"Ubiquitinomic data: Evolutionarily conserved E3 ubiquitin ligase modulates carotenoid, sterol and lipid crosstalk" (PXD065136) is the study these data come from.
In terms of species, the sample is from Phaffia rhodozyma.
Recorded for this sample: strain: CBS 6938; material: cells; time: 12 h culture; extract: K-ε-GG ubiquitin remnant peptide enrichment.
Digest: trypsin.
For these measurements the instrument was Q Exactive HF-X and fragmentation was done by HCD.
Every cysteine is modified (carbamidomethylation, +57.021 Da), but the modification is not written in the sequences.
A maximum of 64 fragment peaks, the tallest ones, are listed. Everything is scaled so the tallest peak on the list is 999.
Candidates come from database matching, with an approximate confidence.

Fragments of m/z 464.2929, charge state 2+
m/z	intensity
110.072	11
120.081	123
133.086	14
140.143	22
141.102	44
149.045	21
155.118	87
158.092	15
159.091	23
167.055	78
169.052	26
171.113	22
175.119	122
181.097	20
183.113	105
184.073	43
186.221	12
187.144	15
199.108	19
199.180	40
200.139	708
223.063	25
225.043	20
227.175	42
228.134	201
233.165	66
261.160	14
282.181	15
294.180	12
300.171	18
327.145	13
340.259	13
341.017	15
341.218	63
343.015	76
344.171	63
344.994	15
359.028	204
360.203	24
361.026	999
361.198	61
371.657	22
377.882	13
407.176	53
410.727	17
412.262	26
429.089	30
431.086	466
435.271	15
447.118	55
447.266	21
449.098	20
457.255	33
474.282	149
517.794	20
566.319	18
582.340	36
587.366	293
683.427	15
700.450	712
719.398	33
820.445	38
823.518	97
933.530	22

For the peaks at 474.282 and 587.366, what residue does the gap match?
The gap amounts to 113.084; the matching residue is leucine or isoleucine (L/I) at residue mass 113.084.

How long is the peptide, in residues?
Number of residues: 7.

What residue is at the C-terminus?
Arginine, symbol R.

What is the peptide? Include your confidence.
NILLLWR
Estimated confidence: confident, 99%

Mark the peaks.
700.450 (y(5)), 200.139 (a(2)), 587.366 (y(4)), 228.134 (b(2)), 474.282 (y(3)), 175.119 (y(1)), 341.218 (b(3)), 344.171 (y(2)-NH3), 361.198 (y(2)), 227.175 (internal-IL), 199.180 (internal-IL-CO), 457.255 (y(3)-NH3), 159.091 (immonium W), 300.171 (internal-LW), 683.427 (y(5)-NH3), 158.092 (y(1)-NH3), 340.259 (internal-ILL)
Another precursor seems to contribute: FLPTLTHFFIR/3 at m/z 464.60, with 261.160 (b(2)), 435.271 (y(3)), 582.340 (y(4)), 719.398 (y(5)), 820.445 (y(6)), 933.530 (y(7))